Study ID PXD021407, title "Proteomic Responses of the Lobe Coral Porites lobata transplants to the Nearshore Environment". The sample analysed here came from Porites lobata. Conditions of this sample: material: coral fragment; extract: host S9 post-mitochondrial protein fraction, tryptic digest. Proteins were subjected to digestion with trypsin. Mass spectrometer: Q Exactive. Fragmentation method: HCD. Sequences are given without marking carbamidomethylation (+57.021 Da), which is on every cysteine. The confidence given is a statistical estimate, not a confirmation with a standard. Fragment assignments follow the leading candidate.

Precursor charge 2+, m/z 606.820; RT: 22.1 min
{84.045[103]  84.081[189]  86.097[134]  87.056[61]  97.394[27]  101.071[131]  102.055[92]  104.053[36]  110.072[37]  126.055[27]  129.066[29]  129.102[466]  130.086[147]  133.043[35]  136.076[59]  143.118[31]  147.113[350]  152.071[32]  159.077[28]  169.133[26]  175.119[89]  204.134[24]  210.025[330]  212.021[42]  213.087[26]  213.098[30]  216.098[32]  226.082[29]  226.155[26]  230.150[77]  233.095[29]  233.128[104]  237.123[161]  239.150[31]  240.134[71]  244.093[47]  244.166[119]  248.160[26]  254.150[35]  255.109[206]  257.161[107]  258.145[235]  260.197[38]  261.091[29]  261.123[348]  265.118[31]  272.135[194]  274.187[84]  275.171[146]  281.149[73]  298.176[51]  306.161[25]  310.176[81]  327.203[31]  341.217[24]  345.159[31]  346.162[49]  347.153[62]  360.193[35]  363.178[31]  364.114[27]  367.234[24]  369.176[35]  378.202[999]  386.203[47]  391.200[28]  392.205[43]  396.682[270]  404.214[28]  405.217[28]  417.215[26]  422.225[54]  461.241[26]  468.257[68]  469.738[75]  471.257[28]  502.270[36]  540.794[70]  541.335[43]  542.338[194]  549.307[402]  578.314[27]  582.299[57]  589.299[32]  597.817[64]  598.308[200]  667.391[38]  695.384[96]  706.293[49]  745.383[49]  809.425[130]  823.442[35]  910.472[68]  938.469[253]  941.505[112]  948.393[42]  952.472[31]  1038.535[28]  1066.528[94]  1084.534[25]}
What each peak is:
- imm E-H2O, 84.045
- imm K-NH3, 84.081
- imm L/I, 86.097
- imm N, 87.056
- imm Q, 101.071
- imm E, 102.055
- y(1)-H2O, 129.102
- y(1)-NH3, 130.086
- y(1), 147.113
- int(PVG), 254.150
- b(2)-NH3, 255.109
- y(2)-H2O, 257.161
- y(2)-NH3, 258.145
- b(2), 272.135
- y(2), 275.171
- int(VGGL), 327.203
- y(3)-H2O, 386.203
- y(3), 404.214
- b(8)^2+, 405.217
- b(4), 468.257
- b(9)^2+, 469.738
- y(9)^2+, 471.257
- y(10)-NH3^2+, 540.794
- y(10)^2+, 549.307
- b(6), 582.299
- parent-H2O^2+, 597.817
- parent-NH3^2+, 598.308
- a(7), 667.391
- b(7), 695.384
- y(7), 745.383
- b(8), 809.425
- a(9), 910.472
- b(9), 938.469
- y(9), 941.505
- a(10), 1038.535
- b(10), 1066.528
Matches: {"DRPVGGLNEQK": "confident, 99%"}
Elemental formula: C50H85N17O18 | Monoisotopic mass: 1211.6258 Da | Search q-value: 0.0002 | Taxon: Porites lobata